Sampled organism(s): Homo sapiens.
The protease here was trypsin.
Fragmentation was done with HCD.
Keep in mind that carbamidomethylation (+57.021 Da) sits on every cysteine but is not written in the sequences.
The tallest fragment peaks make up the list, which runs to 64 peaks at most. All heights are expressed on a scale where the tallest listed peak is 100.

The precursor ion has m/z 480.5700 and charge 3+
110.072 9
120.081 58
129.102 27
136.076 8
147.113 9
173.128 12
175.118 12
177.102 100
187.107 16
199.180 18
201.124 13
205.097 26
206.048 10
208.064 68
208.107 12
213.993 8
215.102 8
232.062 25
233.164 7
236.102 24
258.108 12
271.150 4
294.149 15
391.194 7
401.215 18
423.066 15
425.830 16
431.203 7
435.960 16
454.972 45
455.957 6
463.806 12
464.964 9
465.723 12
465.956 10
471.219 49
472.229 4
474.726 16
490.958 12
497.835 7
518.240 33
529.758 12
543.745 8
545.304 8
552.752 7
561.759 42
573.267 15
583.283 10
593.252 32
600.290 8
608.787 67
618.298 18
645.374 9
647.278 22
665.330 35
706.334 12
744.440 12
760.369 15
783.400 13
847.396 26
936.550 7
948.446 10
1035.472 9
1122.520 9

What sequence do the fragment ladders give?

Converting the precursor at m/z 480.5700 (3+) to neutral mass gives 1438.688 Da.

y ions in order from the C-terminus, measured from water plus a proton (19.018):
y1 147.113: +128.095 = K
y2 294.149: +147.036 = M(+15.99)
y3 431.203: +137.054 = H
y4 518.240: +87.037 = S
y5 647.278: +129.038 = E
y6 760.369: +113.091 = L/I
y7 847.396: +87.027 = S
y8 948.446: +101.050 = T
y9 1035.472: +87.026 = S
y10 1122.520: +87.048 = S
Remainder from the last y ion to MH+: 317.18 = a gap (residues unknown)

Sequence with mass gaps: <317.18>SSTSLESHM(ox)K. Mass does not tell L from I, so L stands for either.

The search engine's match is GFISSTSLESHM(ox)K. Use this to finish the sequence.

317.18: GFI, 317.174 by calculation
Total: 1438.676 Da calculated, 1438.688 Da from the precursor.

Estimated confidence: fairly high, 90%
Identified fragments: 177.102 = a2+, 120.081 = imm(F), 561.759 = y10++, 518.240 = y4+, 129.102 = y1-H2O+, 205.097 = b2+, 847.396 = y7+, 647.278 = y5+, 618.298 = y11++, 474.726 = y8++, 760.369 = y6+, 294.149 = y2+, 783.400 = y7-CH4SO+, 465.723 = y8-H2O++, 529.758 = y10-CH4SO++, 948.446 = y8+, 583.283 = y5-CH4SO+, 110.072 = imm(H), 147.113 = y1+, 1122.520 = y10+, 1035.472 = y9+, 552.752 = y10-H2O++, 431.203 = y3+